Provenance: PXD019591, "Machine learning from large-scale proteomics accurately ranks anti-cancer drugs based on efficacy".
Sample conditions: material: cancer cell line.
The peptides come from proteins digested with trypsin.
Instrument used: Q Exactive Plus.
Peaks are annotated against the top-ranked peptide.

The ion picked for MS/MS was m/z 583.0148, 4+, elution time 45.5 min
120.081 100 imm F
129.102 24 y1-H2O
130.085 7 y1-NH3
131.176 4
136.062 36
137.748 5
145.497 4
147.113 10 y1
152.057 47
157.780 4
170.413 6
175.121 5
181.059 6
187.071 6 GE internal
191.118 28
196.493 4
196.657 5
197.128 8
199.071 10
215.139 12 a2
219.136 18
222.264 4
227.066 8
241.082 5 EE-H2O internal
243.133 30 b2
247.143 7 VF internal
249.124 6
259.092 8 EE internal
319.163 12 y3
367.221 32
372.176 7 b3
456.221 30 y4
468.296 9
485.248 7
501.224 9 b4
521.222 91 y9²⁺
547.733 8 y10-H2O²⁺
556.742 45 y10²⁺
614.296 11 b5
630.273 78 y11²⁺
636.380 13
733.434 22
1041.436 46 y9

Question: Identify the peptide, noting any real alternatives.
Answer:
#1 IEEELGDNAVFAGEN(+0.98)FHHGDK | probable